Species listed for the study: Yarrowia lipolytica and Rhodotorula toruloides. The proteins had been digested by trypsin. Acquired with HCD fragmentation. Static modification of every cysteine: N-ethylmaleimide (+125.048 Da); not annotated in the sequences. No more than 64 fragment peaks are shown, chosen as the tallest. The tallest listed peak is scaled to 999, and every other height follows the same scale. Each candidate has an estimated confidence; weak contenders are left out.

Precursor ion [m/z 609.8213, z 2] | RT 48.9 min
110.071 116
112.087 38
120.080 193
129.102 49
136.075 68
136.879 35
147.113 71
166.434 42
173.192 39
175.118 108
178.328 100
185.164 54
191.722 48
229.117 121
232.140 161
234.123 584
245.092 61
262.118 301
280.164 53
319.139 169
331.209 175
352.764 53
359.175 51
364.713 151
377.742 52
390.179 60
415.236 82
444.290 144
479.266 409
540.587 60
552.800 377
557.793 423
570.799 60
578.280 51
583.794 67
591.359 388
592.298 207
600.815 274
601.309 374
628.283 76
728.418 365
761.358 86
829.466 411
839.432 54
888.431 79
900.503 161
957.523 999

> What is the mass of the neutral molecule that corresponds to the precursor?
Using (m/z − 1.00728) × 2, the mass is 1217.628 Da.

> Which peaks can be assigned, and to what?
m/z 110.071: imm. H
m/z 112.087: imm. R-NH3
m/z 120.080: imm. F
m/z 175.118: y1
m/z 232.140: y2
m/z 234.123: a2
m/z 245.092: b2-NH3
m/z 262.118: b2
m/z 319.139: b3
m/z 331.209: y3
m/z 364.713: y6^2
m/z 390.179: b4
m/z 415.236: y7^2
m/z 444.290: y4
m/z 479.266: y9^2
m/z 552.800: y10^2
m/z 591.359: y5
m/z 600.815: p-H2O^2
m/z 601.309: p-NH3^2
m/z 628.283: b6
m/z 728.418: y6
m/z 829.466: y7
m/z 888.431: b8
m/z 900.503: y8
m/z 957.523: y9

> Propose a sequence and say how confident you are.
NFGATHFIVGR, 0.99

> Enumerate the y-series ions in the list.
y1, y2, y3, y4, y5, y6, y7, y8, y9 and y10.